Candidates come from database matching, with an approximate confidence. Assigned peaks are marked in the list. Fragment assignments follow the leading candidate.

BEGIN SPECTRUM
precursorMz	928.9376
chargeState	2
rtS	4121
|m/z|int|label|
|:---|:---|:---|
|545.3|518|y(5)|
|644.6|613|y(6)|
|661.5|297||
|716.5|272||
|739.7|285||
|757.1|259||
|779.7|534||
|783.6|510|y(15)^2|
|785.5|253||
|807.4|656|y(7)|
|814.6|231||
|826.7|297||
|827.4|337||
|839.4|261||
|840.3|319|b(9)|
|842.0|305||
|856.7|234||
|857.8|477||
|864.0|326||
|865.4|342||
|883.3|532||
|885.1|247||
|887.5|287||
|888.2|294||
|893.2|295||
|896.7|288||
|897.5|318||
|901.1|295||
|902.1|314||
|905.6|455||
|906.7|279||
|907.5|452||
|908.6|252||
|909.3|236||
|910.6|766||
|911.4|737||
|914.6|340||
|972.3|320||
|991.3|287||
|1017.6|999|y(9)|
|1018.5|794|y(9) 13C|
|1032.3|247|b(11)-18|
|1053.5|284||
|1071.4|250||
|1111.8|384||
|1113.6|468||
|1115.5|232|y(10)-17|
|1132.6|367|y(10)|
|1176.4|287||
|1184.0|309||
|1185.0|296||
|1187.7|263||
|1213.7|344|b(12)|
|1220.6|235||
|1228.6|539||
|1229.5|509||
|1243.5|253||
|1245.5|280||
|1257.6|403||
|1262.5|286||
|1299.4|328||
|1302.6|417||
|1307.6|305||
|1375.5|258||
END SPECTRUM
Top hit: GFSSN[+0.9840]GSSDPLYVVDGVR (35%); or another sequence or form (65%)
Observed mass: 1855.861 Da

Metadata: Cleaved with trypsin. Precursors were fragmented using CID; instrument: LTQ Orbitrap Velos. Expect fragment mass errors of up to 0.5 m/z.